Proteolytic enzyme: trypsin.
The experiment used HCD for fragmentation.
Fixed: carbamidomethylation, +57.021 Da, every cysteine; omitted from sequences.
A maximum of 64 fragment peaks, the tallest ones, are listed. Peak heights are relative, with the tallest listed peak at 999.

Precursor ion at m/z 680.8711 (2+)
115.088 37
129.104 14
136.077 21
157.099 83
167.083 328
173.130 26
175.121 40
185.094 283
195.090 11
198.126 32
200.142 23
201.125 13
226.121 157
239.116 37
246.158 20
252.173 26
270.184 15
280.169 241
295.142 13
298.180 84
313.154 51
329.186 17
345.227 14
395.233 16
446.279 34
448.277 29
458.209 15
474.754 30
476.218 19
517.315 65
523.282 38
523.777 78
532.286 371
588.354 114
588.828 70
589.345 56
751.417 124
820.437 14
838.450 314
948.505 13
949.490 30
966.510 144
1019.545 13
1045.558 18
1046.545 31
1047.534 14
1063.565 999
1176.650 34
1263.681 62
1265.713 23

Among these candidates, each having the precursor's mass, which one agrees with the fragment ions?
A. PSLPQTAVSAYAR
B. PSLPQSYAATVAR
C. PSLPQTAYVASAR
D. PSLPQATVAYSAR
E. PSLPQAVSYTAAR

Option B.

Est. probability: 99%
Matched peaks:
immonium Y: 136.077
a2+: 157.099
b2-H2O+: 167.083
internal SL-CO: 173.130
y1+: 175.121
b2+: 185.094
internal PQ-CO: 198.126
internal SL: 201.125
internal PQ: 226.121
y2+: 246.158
a3+: 270.184
b3-H2O+: 280.169
internal PQS-H2O: 295.142
b3+: 298.180
internal PQS: 313.154
y3+: 345.227
b4+: 395.233
y4+: 446.279
y9-H2O++: 474.754
internal PQSY: 476.218
y5+: 517.315
y10-H2O++: 523.282
y10-NH3++: 523.777
y10++: 532.286
y6+: 588.354
y11++: 588.828
y7+: 751.417
y8-H2O+: 820.437
y8+: 838.450
y9-H2O+: 948.505
y9-NH3+: 949.490
y9+: 966.510
y10-H2O+: 1045.558
y10-NH3+: 1046.545
y10+: 1063.565
y11+: 1176.650
y12+: 1263.681